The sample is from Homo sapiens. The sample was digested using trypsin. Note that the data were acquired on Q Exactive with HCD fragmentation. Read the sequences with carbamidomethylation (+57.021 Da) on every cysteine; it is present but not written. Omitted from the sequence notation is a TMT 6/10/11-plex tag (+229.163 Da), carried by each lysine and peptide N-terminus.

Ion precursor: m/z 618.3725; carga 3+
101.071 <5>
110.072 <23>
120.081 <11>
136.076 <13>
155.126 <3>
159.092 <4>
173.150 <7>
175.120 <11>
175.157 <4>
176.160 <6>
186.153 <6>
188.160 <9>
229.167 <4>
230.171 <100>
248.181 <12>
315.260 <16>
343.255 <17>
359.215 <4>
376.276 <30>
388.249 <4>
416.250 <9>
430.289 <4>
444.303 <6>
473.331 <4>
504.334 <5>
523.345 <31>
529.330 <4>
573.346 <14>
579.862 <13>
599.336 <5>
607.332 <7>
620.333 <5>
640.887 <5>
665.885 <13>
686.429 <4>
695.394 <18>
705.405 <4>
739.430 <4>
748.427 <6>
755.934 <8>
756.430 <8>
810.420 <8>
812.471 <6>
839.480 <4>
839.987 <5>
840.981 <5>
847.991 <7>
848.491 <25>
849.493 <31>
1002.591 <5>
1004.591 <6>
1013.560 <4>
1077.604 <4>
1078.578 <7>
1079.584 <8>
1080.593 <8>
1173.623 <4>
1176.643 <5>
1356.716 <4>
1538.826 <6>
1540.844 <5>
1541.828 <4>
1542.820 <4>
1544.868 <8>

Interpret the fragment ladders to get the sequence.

The precursor at m/z 618.3725 with charge 3+ has a neutral mass of 1852.096 Da.

Beginning at water plus a proton (19.018), read the y ions from the C-terminus:
y1 376.276: +357.258 = K(+229.16)
y2 523.345: +147.069 = F
y4 695.394: +172.049 = perhaps D + G (order unknown)
y5 810.420: +115.026 = D
The last y ion falls 1042.68 short of MH+, which corresponds to an unassigned stretch

b series from the N-terminal end, starting value H+ (1.007):
b1 343.255: +342.248 = L/I with the terminal +229.16
b2 444.303: +101.048 = T
b3 573.346: +129.043 = E
b4 686.429: +113.083 = L/I

Given the precursor mass, the b ion at 686.429 and the y ion at 810.420 break bonds that are 357.26 apart: K(+229.16)

These steps get as far as LTELKD<gap 172.049>FK, leaving the gaps open. Any L could be I.

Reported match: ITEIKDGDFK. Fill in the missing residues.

- GD: calculated 172.048, observed 172.049
The peptide's calculated mass is 1852.091 Da.

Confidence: high, 99%
Ion assignments: 120.081 (imm F); 230.171 (cleaved tag); 315.260 (a(1)+); 343.255 (b(1)+); 376.276 (y(1)+); 444.303 (b(2)+); 523.345 (y(2)+); 573.346 (b(3)+); 579.862 (b(6)++); 640.887 (y(7)++); 665.885 (b(8)++); 686.429 (b(4)+); 695.394 (y(4)+); 705.405 (y(8)++); 755.934 (y(9)++); 756.430 (y(9)++ iso1); 810.420 (y(5)+)